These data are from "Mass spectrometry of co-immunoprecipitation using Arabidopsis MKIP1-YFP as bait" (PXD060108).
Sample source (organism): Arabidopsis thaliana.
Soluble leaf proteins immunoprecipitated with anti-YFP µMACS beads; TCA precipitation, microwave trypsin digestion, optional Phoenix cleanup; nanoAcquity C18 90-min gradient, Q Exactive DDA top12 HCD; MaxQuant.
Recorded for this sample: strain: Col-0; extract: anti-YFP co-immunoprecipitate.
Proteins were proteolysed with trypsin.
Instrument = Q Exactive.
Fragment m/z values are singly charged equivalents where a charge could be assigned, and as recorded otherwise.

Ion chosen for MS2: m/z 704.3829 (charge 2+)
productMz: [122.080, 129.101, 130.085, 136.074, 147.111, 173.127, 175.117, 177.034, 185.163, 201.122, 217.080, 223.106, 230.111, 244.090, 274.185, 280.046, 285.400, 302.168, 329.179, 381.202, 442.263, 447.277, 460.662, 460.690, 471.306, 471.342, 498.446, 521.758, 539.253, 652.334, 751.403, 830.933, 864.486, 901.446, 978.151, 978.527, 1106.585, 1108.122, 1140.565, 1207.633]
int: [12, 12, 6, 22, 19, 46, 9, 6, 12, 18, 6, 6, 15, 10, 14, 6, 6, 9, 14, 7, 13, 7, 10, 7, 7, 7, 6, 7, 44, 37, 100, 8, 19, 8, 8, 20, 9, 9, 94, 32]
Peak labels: imm. Y = 136.074, a2 = 173.127, y1 = 175.117, b2 = 201.122, int. TQ = 230.111, b3 = 302.168, int. VTQ = 329.179, y5 = 539.253, y6 = 652.334, y7 = 751.403, y8 = 864.486, y9 = 978.527, y10 = 1106.585, y11 = 1207.633
Proposed peptides: {"TVTQNIVLSGYGR": 0.99}
Modified residues: none
Molecular formula: C61H102N18O20
Calculated mass: 1406.7518 Da
Mass error: -0.4 ppm
Share of listed intensity explained: 56%
Bonds covered: 8 of 12
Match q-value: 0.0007
Source protein: Pentatricopeptide repeat-containing protein At3g06430, chloroplastic (EMB2750, Q9SQU6)
Protein positions: 230-242
Species: Arabidopsis thaliana
Precursor neutral mass: 1406.751 Da
Termini: one end was not made by the enzyme
Residues the ladder does not order: T1-V2, S9-G12